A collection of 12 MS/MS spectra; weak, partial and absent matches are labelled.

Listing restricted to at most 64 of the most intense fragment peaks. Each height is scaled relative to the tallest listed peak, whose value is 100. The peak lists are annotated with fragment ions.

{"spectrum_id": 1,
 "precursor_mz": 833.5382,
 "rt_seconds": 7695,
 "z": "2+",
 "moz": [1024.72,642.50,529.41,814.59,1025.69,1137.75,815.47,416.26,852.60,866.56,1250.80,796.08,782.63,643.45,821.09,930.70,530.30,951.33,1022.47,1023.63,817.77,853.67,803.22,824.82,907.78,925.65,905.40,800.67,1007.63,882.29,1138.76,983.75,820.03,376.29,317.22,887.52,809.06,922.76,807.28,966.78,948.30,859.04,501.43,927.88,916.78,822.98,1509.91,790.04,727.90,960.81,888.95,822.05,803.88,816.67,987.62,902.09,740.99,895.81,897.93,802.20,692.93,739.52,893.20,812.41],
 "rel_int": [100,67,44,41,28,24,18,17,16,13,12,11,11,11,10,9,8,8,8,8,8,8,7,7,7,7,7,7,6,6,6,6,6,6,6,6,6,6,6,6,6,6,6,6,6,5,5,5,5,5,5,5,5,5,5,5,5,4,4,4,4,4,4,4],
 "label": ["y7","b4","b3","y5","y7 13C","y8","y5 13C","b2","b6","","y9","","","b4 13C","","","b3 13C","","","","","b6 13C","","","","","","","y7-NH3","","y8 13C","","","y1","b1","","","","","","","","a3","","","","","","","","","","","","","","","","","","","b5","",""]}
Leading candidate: [TMT6plex]-SVILPLPQNVK[TMT6plex]
Posterior probability: 99%
Other candidates: none found
Elemental formula: C72[13C]8H138N16[15N]2O19 | Intensity explained: 60% | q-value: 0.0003

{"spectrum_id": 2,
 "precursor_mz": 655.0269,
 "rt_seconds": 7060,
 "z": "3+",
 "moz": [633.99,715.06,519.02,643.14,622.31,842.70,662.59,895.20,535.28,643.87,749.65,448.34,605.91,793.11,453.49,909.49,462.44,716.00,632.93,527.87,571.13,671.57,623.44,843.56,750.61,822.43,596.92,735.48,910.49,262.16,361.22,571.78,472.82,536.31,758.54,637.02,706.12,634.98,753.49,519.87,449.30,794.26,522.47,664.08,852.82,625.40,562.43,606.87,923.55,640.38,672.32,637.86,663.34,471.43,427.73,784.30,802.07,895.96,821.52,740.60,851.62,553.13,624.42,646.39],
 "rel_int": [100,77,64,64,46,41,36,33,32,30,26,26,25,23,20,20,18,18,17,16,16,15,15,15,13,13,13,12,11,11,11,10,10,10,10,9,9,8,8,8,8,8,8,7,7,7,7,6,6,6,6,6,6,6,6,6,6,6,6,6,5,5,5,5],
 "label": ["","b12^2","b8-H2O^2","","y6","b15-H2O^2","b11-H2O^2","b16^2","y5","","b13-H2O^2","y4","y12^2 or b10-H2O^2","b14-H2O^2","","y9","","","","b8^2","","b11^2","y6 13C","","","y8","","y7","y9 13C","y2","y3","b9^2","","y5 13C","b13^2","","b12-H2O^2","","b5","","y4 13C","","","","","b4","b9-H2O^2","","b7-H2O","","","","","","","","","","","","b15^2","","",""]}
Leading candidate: [TMT6plex]-NPALQTSLSSLSSSVSR
Posterior probability: 99%
Other candidates: none found
Elemental formula: C79[13C]4H144N23[15N]O30 | Intensity explained: 57% | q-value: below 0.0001

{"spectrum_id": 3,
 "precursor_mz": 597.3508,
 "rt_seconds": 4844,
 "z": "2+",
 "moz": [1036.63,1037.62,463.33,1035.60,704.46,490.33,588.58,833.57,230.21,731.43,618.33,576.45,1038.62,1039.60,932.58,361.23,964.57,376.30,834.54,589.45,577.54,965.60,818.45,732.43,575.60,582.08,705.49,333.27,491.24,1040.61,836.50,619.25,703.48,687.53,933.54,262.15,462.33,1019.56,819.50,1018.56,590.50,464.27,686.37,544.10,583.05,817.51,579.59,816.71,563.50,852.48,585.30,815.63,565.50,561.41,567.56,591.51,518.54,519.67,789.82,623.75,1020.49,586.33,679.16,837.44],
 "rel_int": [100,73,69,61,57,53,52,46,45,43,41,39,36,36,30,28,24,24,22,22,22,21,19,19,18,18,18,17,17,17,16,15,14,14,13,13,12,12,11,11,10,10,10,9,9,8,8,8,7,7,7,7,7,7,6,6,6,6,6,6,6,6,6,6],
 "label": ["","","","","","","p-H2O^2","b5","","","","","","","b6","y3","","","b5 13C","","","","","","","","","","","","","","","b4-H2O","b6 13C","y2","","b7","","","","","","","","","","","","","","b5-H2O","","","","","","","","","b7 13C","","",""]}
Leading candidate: [TMT6plex]-HPIQQVSR
Posterior probability: 80%
Other candidates: [TMT6plex]-MEVSAAK[TMT6plex] (prob. 5%)
More than one sequence is compatible with the scan.

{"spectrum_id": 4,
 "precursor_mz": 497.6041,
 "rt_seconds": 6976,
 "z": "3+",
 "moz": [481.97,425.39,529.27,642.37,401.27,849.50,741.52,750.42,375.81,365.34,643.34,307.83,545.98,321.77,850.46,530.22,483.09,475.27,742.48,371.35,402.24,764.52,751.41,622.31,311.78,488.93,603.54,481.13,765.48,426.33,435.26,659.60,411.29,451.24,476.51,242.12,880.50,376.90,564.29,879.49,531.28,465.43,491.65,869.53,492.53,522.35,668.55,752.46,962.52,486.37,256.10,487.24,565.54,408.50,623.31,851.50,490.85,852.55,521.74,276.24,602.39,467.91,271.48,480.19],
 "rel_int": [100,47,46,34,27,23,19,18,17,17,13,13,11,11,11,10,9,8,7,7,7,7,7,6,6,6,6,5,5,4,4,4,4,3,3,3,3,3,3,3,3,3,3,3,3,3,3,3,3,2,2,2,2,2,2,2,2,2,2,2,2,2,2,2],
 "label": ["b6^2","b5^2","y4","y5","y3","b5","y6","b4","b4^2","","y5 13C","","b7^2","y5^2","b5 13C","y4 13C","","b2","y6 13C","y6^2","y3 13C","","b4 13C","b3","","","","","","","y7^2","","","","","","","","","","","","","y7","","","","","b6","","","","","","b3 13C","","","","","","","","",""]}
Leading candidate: [TMT6plex]-NMFQVIQPER
Posterior probability: 99%
Other candidates: none found
Elemental formula: C63[13C]4H108N17[15N]O18S | Intensity explained: 74% | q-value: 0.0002

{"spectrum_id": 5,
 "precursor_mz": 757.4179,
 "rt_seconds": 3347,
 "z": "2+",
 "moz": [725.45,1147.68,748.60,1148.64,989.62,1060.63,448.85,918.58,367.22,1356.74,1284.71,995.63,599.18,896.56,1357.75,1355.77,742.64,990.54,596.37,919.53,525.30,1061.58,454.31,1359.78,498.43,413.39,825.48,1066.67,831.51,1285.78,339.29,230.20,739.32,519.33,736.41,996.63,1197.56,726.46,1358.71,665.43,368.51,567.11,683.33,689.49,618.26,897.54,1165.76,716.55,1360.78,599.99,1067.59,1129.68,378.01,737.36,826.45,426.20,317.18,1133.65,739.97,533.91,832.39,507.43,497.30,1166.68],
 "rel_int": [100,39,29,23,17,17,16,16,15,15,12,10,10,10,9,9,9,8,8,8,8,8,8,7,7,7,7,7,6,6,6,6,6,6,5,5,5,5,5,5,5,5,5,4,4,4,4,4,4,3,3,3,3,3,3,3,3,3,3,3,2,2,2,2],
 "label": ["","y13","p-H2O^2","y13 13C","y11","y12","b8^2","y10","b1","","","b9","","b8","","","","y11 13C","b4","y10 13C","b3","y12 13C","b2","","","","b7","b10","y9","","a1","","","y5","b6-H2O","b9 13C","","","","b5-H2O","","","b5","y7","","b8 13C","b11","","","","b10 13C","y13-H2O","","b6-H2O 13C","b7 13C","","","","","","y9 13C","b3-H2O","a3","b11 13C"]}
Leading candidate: [TMT6plex]-HSAASAAAVAVSSR
Posterior probability: 99%
Other candidates: none found
Elemental formula: C60[13C]4H109N20[15N]O21 | Intensity explained: 56% | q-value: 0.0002

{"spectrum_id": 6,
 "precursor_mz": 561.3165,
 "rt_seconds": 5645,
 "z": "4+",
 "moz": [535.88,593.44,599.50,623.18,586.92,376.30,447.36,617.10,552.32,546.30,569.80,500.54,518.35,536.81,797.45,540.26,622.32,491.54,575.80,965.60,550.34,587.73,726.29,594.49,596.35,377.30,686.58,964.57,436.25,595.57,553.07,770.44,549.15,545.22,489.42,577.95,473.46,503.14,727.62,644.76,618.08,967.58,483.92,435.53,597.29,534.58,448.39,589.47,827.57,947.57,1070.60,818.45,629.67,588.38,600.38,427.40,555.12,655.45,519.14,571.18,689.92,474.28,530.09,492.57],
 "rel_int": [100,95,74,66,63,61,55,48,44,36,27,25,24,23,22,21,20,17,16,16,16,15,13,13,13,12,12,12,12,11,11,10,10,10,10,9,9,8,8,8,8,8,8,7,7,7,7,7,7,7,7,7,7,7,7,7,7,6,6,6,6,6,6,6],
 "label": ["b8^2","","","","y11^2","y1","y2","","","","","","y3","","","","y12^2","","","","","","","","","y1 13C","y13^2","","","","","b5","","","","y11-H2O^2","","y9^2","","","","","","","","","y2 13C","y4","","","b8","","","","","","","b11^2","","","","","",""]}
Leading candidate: [TMT6plex]-LEVAQTQAPAATGGEAAAK[TMT6plex]
Posterior probability: 99%
Other candidates: none found
Elemental formula: C91[13C]8H166N24[15N]2O32 | Intensity explained: 33% | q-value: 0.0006

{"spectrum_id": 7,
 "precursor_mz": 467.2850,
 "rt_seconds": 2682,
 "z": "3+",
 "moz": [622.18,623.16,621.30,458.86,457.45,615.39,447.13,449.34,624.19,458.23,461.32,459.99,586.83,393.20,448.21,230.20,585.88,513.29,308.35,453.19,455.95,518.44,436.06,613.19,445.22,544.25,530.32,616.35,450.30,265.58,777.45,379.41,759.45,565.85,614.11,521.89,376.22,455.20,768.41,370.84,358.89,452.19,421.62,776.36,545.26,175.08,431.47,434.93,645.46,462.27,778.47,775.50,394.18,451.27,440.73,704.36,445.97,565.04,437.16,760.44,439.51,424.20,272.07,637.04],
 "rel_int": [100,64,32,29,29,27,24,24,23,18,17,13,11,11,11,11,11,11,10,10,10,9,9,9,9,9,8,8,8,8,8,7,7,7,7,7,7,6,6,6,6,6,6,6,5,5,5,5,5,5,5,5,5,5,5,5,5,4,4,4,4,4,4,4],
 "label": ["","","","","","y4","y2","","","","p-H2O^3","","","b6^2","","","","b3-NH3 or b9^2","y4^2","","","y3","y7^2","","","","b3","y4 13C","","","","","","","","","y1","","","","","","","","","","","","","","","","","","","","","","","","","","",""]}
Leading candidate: [TMT6plex]-GSRPASPAAK[TMT6plex]
Posterior probability: 90%
Other candidates: none found
Elemental formula: C55[13C]8H108N16[15N]2O17 | Intensity explained: 19% | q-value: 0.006

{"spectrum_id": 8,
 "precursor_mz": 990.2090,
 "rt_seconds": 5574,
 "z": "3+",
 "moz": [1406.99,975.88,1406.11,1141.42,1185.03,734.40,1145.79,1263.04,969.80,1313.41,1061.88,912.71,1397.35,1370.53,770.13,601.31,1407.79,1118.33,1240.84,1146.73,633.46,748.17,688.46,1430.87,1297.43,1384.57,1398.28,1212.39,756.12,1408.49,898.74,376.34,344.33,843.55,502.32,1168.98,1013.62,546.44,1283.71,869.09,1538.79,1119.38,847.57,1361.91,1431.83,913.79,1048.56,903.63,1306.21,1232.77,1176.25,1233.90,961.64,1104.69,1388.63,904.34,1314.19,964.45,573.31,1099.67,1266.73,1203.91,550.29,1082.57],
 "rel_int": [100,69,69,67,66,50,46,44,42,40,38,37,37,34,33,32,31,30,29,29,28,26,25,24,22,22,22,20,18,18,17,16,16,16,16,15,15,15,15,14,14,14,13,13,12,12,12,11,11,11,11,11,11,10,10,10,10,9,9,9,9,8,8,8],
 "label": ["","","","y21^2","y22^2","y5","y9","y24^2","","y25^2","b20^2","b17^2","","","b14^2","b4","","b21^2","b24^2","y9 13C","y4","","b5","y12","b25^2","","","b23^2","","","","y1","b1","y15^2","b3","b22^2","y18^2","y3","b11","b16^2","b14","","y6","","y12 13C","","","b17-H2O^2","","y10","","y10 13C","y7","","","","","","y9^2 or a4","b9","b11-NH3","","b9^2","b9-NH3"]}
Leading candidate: [TMT6plex]-NTGVSPASRPSPGTPTSPSNLTSGLK[TMT6plex]
Posterior probability: 99%
Other candidates: none found
Elemental formula: C121[13C]8H216N34[15N]2O43 | Intensity explained: 59% | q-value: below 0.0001

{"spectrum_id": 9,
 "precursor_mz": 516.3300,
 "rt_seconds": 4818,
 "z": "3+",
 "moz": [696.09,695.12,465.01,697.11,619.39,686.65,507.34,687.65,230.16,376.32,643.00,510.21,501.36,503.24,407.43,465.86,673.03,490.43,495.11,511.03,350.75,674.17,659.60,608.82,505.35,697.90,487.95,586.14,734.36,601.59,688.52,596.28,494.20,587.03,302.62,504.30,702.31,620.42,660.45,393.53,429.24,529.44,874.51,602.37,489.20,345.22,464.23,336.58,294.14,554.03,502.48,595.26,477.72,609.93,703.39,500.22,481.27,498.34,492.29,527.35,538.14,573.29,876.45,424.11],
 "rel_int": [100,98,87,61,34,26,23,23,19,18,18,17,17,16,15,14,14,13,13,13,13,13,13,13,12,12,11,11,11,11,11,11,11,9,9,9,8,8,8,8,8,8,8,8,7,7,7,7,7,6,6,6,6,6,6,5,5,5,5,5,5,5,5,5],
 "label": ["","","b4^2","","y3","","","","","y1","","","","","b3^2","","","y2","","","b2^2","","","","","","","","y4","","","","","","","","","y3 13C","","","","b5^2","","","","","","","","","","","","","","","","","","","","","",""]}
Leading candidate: [TMT6plex]-K[TMT6plex]LLDENK[TMT6plex]
Posterior probability: 99%
Other candidates: none found
Elemental formula: C61[13C]12H126N13[15N]3O19 | Intensity explained: 21% | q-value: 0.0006

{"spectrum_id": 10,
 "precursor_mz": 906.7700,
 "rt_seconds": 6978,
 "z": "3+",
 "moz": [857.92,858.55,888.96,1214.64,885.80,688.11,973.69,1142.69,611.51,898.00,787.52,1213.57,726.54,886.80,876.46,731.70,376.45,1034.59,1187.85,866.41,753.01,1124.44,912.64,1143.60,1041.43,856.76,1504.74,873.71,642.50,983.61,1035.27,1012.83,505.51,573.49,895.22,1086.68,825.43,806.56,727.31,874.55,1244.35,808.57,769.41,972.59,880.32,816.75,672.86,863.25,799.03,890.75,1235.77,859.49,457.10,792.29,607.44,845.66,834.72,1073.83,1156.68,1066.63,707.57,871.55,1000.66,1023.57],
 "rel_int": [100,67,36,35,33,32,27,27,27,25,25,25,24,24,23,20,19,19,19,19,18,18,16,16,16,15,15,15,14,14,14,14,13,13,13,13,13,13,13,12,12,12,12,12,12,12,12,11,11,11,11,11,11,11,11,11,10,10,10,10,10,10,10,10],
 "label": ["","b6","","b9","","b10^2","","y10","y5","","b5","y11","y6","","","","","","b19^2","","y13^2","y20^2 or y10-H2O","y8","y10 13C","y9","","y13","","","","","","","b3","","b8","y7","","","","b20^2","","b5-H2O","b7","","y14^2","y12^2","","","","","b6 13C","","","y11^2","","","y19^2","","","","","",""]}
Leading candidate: [TMT6plex]-EITTLANNQC[Carbamidomethyl]MATESVDHELGR
Posterior probability: 99%
Other candidates: none found
Elemental formula: C108[13C]4H185N32[15N]O41S2 | Intensity explained: 43% | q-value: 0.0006

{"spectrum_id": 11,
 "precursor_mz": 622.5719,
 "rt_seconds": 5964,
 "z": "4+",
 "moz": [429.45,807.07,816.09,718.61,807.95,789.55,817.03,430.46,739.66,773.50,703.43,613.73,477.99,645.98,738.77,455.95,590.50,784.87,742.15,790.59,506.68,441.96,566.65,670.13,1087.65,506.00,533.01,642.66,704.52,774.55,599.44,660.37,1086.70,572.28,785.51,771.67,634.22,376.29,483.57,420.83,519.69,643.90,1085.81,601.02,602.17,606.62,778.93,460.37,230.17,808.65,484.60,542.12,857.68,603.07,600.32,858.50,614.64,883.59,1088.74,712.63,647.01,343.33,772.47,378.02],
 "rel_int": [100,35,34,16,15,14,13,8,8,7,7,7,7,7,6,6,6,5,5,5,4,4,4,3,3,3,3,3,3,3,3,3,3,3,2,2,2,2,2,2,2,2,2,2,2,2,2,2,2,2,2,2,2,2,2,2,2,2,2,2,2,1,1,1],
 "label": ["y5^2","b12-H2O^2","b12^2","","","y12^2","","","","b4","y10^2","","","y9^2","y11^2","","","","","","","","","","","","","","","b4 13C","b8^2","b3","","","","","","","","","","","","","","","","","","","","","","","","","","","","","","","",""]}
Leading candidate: [TMT6plex]-WLMLHTADSAC[Carbamidomethyl]DPNNK[TMT6plex]R
Posterior probability: 99%
Other candidates: none found
Elemental formula: C101[13C]8H173N29[15N]2O31S2 | Intensity explained: 53% | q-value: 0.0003

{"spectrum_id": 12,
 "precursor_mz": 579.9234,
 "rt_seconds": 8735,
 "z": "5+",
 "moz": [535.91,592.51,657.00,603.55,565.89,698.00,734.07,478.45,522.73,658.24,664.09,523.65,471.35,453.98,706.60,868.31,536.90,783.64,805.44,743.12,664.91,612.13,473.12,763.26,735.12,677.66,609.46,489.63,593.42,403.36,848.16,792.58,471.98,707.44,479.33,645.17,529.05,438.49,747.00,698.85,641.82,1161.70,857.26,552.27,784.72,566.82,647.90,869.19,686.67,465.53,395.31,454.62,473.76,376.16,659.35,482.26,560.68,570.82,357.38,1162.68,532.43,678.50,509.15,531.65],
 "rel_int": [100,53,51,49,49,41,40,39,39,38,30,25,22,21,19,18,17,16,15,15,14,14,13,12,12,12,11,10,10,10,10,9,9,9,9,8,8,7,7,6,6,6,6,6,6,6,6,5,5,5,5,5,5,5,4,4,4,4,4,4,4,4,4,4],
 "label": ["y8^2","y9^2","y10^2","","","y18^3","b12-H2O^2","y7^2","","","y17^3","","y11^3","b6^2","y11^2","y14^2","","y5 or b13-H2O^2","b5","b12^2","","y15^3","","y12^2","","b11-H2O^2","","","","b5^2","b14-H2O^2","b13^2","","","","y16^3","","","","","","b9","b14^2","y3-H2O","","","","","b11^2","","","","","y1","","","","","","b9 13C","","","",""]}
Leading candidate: [TMT6plex]-GEELFTGVVPILVELDGDVNGHK[TMT6plex]
Posterior probability: 99%
Other candidates: none found
Elemental formula: C125[13C]8H213N29[15N]2O40 | Intensity explained: 58% | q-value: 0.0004

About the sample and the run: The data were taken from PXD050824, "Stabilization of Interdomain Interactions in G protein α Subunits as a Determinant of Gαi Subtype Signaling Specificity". Sample source (organism): Homo sapiens. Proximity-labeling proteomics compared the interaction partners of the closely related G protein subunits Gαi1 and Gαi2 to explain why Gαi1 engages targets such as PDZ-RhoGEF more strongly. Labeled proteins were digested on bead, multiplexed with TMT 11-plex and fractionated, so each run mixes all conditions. On-bead tryptic digestion of proximity-labeled proteins, TMT 11-plex labeling, high-pH reversed-phase fractionation into eight fractions; nanoLC C18 50 cm, Orbitrap Fusion with multinotch SPS-MS3 quantitation. Enzyme used for proteolysis: trypsin. Data were collected with CID fragmentation on Orbitrap Fusion. Low-resolution MS/MS; allow 0.5 m/z on fragment masses.